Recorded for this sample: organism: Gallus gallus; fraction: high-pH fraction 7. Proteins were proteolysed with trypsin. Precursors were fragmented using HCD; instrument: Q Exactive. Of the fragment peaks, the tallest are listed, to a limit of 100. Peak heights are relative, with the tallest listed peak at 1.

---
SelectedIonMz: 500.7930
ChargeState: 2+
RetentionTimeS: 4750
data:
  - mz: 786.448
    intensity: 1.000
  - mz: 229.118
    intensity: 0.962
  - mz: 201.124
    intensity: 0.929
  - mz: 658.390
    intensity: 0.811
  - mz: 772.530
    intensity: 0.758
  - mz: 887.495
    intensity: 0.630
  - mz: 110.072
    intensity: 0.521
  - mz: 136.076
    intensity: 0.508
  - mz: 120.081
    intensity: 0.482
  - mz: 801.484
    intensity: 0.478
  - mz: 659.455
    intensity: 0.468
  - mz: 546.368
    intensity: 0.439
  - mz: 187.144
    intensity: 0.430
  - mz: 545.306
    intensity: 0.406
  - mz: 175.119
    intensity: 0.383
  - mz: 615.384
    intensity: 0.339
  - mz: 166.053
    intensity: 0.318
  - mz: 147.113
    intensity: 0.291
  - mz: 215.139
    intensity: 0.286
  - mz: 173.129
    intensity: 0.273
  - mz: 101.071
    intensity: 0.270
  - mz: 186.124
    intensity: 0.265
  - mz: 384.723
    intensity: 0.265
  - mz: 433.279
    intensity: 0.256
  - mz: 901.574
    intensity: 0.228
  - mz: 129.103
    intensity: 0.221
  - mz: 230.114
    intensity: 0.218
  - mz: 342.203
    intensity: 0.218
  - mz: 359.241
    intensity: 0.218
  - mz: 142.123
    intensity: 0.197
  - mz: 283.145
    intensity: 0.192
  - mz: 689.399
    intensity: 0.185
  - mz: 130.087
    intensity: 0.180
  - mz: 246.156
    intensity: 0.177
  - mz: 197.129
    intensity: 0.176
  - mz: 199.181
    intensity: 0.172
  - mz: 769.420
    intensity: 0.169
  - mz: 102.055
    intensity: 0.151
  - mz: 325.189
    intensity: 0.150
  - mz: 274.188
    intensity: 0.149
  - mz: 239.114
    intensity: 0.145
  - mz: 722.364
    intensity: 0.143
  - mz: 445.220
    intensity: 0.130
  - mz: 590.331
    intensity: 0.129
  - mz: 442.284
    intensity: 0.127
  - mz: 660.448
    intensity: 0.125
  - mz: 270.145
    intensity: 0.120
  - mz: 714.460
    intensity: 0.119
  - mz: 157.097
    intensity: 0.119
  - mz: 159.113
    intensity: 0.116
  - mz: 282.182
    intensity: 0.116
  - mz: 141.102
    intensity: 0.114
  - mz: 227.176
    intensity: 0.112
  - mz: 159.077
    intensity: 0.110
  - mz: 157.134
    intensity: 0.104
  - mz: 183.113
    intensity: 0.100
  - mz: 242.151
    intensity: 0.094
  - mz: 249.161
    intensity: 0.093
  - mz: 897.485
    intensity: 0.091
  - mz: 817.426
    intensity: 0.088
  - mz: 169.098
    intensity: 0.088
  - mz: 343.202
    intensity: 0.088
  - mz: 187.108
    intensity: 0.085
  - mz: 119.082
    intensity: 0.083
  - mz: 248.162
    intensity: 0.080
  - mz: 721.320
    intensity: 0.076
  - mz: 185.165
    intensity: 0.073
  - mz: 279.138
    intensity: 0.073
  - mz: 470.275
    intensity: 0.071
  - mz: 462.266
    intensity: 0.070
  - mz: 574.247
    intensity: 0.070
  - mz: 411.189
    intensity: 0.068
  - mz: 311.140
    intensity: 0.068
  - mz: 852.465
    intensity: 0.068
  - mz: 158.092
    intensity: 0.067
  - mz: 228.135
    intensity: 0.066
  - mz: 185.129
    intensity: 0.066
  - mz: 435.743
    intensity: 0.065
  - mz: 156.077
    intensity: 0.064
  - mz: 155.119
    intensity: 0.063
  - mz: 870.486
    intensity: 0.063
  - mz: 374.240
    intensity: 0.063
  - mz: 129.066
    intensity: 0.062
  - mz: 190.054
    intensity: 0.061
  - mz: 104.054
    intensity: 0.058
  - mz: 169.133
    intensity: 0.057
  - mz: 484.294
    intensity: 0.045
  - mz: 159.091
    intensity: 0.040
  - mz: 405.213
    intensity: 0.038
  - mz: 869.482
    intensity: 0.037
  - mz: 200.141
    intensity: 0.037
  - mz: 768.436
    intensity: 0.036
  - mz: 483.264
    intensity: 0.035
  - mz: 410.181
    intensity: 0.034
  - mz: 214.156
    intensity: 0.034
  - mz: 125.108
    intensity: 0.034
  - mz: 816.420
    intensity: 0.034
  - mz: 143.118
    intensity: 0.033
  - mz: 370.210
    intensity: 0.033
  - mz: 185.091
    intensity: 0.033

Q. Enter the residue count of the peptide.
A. 8 amino acid residues.

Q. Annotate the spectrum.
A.
* 101.071 = imm(Q)
* 158.092 = y1-NH3
* 175.119 = y1
* 187.144 = a2
* 197.129 = b2-H2O
* 215.139 = b2
* 246.156 = y2
* 325.189 = b3-H2O
* 343.202 = b3
* 359.241 = y3
* 384.723 = y6-H2O^2
* 435.743 = y7-NH3^2
* 545.306 = y4
* 658.390 = y5
* 768.436 = y6-H2O
* 769.420 = y6-NH3
* 786.448 = y6
* 869.482 = y7-H2O
* 887.495 = y7

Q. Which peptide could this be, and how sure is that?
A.
- ITQLE[Carbamidomethyl]LAR [probable, 90%]

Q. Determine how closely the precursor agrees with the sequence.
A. The calculated m/z comes out at 500.7929, for an error of +0.2 ppm.

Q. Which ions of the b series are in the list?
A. b2 and b3.

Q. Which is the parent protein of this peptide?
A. Moesin (MSN, A0A1D5NYK7, Gallus gallus), residues 428 to 435.